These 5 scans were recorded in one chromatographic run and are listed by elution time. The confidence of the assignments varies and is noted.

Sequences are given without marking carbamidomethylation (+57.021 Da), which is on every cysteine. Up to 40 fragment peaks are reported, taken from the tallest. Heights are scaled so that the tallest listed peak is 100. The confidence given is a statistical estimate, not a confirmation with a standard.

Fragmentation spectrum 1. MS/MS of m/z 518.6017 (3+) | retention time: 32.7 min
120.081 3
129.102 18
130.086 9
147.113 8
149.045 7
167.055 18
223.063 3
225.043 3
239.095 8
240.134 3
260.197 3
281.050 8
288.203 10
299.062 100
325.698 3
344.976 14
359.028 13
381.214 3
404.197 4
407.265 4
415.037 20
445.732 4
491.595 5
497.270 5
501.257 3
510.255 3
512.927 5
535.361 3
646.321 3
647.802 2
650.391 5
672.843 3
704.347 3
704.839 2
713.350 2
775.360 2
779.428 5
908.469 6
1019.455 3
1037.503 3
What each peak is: 147.11 y1 +K; 260.20 y2 +I; 407.27 y3 +F; 535.36 y4 +K; 650.39 y5 +D; 325.70 y5++; 779.43 y6 +E; 908.47 y7 +E; 1037.50 y8 +E; 713.35 y11++ +QM(ox)I; 404.20 b3 +KQM(ox); 646.32 b5 +IE; 775.36 b6 +E; 647.80 b10++; 704.35 b11++ +I; 129.10 y1-H2O; 130.09 y1-NH3; 381.21 y6-H2O++; 445.73 y7-H2O++; 510.26 y8-H2O++; 704.84 y11-NH3++; 240.13 b2-NH3; 120.08 b2-H2O++; 497.27 precursor-CH4SO+++; 512.93 precursor-NH3+++
Candidate: KQM(ox)IEEEDKFIK
Confidence in the match: firm

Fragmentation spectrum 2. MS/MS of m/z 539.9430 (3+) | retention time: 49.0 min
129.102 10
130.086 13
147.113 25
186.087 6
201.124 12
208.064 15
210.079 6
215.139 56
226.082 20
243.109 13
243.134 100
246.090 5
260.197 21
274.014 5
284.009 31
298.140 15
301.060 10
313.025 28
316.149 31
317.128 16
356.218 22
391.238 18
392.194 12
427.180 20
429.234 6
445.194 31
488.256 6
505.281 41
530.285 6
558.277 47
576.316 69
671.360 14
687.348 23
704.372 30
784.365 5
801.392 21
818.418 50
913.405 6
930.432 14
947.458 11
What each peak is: 147.11 y1 +K; 260.20 y2 +L; 391.24 y3 +M; 505.28 y4 +N; 576.32 y5 +A; 704.37 y6 +Q; 818.42 y7 +N; 947.46 y8 +E; 243.13 b2 +IE; 356.22 b3 +I; 558.28 b5 +SD; 671.36 b6 +L; 129.10 y1-H2O; 130.09 y1-NH3; 488.26 y4-NH3; 687.35 y6-NH3; 801.39 y7-NH3; 930.43 y8-NH3; 215.14 a2; 530.29 a5; 186.09 int(AN); 201.12 int(IS); 243.11 int(NQ); 246.09 int(NM); 298.14 int(ISD-H2O); 316.15 int(ISD); 317.13 int(ANM); 429.23 int(ISDL); 445.19 int(EISD)
Candidate: IEISDLENQANMLK
Confidence in the match: firm

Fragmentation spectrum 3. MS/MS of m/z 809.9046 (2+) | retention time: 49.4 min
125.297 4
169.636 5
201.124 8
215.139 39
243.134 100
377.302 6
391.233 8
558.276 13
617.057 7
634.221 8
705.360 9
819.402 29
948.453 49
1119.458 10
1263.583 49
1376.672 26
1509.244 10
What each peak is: 391.23 y3 +MLK; 705.36 y6 +QAN(deam); 819.40 y7 +N; 948.45 y8 +E; 1263.58 y11 +SDL; 1376.67 y12 +I; 243.13 b2 +IE; 558.28 b5 +ISD; 215.14 a2; 201.12 int(IS)
Candidate: IEISDLENQAN(deam)MLK
Confidence in the match: fair
Alternatives: IEISDLENQ(deam)ANMLK (speculative); IEISDLEN(deam)QANMLK (speculative)

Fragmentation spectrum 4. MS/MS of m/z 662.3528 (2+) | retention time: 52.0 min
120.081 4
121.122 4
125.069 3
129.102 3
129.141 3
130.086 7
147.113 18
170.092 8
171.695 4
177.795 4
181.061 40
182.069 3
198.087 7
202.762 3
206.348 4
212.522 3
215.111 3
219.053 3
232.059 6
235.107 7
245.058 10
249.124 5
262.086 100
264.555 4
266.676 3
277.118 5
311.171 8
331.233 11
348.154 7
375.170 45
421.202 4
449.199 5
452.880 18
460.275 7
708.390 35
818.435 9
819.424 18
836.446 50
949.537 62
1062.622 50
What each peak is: 147.11 y1 +K; 331.23 y3 +AI; 460.28 y4 +E; 708.39 y6 +TF; 836.45 y7 +Q; 949.54 y8 +L; 1062.62 y9 +L; 262.09 b2 +NM(ox); 375.17 b3 +L; 129.10 y1-H2O; 130.09 y1-NH3; 818.44 y7-H2O; 819.42 y7-NH3; 198.09 b2-CH4SO; 245.06 b2-NH3; 311.17 b3-CH4SO; 249.12 int(TF); 277.12 int(FE); 348.15 int(FEA); 120.08 immonium F
Candidate: NM(ox)LLQTFEAIK
Confidence in the match: firm

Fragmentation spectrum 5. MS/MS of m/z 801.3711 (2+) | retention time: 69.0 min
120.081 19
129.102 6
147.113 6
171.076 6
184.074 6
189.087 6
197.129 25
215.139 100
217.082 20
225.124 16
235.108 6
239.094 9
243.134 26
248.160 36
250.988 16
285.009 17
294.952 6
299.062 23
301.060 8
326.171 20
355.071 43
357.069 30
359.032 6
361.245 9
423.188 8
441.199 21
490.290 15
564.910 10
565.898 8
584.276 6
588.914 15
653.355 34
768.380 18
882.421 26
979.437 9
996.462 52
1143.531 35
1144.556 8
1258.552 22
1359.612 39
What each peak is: 147.11 y1 +K; 248.16 y2 +T; 361.25 y3 +I; 490.29 y4 +E; 653.36 y5 +Y; 768.38 y6 +D; 882.42 y7 +N; 996.46 y8 +N; 1143.53 y9 +F; 1258.55 y10 +D; 1359.61 y11 +T; 243.13 b2 +EI; 129.10 y1-H2O; 979.44 y8-NH3; 225.12 b2-H2O; 326.17 b3-H2O; 441.20 b4-H2O; 215.14 a2; 189.09 int(TD-CO); 217.08 int(TD); 120.08 immonium F
Candidate: EITDFNNDYEITK
Confidence in the match: firm

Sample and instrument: Taxonomy: Homo sapiens. The peptides result from digestion with trypsin. Tandem mass spectra were obtained by HCD.